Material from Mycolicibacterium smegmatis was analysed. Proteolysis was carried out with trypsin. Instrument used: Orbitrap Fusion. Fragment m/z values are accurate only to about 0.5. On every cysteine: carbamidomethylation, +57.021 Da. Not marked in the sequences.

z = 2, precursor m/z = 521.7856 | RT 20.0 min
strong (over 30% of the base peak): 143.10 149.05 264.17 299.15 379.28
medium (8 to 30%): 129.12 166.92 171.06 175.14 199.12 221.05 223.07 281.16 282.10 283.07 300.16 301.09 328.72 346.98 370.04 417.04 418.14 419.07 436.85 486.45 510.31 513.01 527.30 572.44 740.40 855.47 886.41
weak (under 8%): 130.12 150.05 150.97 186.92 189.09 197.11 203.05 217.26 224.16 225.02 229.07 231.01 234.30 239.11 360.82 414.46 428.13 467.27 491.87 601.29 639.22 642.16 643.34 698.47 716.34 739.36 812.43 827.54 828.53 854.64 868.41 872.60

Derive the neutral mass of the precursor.
1041.557 Da, the result of (m/z minus 1.00728) times 2.

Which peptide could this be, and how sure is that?
AVDTEPVRR [99%]

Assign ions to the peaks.
143.10 → a2+
171.06 → b2+
175.14 → y1+
264.17 → y4++
328.72 → y5++
379.28 → y6++
436.85 → y7++
486.45 → y8++
510.31 → y4-NH3+
513.01 → parent-H2O++
527.30 → y4+
739.36 → y6-H2O+
740.40 → y6-NH3+
855.47 → y7-NH3+
868.41 → b8+
872.60 → y7+

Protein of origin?
CinA-like protein (cinA, A0QY28), residues 177 to 185.

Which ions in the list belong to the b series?
b2 and b8.

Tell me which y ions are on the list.
y1, y4, y5, y6, y7 and y8.